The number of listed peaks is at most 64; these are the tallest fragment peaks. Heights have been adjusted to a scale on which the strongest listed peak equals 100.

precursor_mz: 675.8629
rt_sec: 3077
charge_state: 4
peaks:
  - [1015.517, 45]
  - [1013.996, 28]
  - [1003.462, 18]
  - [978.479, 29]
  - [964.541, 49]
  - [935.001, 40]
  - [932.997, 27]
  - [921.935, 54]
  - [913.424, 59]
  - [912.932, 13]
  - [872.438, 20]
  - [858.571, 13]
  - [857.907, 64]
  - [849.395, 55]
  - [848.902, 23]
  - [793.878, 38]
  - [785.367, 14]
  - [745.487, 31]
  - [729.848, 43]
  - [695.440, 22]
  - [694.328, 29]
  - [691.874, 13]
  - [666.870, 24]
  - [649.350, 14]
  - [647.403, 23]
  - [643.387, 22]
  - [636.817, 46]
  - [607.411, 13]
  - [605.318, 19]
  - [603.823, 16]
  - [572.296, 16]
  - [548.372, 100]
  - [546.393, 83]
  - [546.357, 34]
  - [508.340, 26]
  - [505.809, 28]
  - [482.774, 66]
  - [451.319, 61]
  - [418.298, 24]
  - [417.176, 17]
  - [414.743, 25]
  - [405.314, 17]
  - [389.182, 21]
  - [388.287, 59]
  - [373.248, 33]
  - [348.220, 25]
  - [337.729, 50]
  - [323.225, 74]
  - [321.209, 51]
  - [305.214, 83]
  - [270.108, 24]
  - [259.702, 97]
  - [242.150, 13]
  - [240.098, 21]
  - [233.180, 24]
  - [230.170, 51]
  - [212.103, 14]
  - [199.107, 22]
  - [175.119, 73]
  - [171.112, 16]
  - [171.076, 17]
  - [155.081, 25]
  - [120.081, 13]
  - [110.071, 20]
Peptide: K[+304.2071]IQALQQQADEAEDRAQGLQR (firm)
Modified residues: a TMTpro tag on K1 | Calculated monoisotopic mass: 2699.4275 Da | Explained intensity: 41% | Taxon: Homo sapiens | Observed mass: 2699.422 Da | Order taken from the database: K1-I2, A12-D14, R15-Q20
Ions assigned: y1 = 175.119 | y7++ = 414.743 | y10++ = 572.296 | y11++ = 636.817 | y12++ = 694.328 | y13++ = 729.848 | y14++ = 793.878 | y15++ = 857.907 | y16++ = 921.935 | y17++ = 978.479 | y18++ = 1013.996 | b2 = 546.393 | b3++ = 337.729 | b4 = 745.487 | b4++ = 373.248 | b5 = 858.571 | y14-NH3++ = 785.367 | y15-H2O++ = 848.902 | y15-NH3++ = 849.395 | y16-H2O++ = 912.932 | y16-NH3++ = 913.424 | a1 = 405.314 | intact tag = 305.214

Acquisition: Sample source (organism): Homo sapiens. Protease for the digest: trypsin. Instrument: Orbitrap Exploris 480 (fragmentation by HCD).